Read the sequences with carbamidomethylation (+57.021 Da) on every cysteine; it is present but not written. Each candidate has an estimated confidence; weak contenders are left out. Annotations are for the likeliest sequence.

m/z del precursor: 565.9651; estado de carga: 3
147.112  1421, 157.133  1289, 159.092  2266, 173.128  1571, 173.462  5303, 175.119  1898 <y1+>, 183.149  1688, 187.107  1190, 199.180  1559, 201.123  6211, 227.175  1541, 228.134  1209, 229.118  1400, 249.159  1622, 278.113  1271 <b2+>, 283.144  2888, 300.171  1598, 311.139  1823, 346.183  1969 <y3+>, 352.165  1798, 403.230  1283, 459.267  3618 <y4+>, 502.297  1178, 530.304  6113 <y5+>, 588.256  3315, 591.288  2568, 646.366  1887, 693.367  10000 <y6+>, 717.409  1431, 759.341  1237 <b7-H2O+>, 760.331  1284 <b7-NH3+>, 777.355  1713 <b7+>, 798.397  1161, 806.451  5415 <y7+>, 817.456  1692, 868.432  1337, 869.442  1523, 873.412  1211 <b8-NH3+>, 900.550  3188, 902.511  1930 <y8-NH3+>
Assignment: YNLNANSIIYALNGR
Estimated probability: 0.99
Alternative assignments: none
Mods: none
Calculated monoisotopic mass: 1694.8740 Da
Share of listed intensity explained: 40%
Bond coverage: 8 of 14
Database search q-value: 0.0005
Order taken from the database: Y1-N2, L3-S7, N13-G14

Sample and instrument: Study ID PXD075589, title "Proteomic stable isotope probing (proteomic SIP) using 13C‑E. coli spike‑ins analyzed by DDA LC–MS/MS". Sample conditions: organism: mouse gut microbiome with Escherichia coli spike-in; material: feces peptides spiked with E. coli peptides; treatment: 13C-labeled E. coli peptide spike-in; dose: 2 atom% 13C. Proteins were subjected to digestion with trypsin. Mass spectrometer Orbitrap Fusion, fragmentation HCD.